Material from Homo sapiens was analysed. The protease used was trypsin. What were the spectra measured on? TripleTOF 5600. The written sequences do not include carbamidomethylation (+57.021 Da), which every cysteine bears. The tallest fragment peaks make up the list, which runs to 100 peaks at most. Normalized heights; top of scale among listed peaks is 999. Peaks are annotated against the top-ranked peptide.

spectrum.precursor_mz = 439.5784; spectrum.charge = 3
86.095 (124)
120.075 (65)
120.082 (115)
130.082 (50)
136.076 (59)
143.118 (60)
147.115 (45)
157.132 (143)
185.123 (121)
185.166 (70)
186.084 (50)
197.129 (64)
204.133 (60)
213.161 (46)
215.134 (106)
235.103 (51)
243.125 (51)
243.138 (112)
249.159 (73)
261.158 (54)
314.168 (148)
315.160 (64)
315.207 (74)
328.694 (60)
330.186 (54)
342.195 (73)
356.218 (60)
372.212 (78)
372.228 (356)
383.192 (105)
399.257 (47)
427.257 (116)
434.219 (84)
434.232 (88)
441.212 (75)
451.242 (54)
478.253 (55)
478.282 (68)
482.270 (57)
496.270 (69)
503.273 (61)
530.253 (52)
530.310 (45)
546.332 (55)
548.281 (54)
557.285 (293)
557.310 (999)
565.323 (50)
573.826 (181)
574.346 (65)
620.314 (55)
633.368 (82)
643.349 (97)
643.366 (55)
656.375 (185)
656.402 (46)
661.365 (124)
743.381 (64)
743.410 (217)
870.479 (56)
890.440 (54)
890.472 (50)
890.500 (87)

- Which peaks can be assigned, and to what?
  y6 = 557.31, y4 = 372.23, y8 = 743.41, y7 = 656.38, b3 = 314.17, a2 = 157.13, L/I immonium = 86.10, b6 = 661.37, b4 = 427.26, F immonium = 120.08, int IE = 243.14, b6-H2O = 643.35, a6 = 633.37, y8++ = 372.21, y3 = 315.21, y7++ = 328.69, y9 = 890.47, y1 = 147.12

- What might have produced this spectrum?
  AIELFSVGQGPAK (prob. 0.99)

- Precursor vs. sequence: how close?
  The calculated m/z equals 439.5785; accordingly, the error equals -0.2 ppm.

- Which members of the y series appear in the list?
  y1, y3, y4, y6, y7, y8 and y9.

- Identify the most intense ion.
  m/z: 557.310 | Ion: y6 | Description: the last 6 residues (GQGPAK), charge 1+

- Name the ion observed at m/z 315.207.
  m/z 315.207: y3, the last 3 residues (PAK), charge 1+.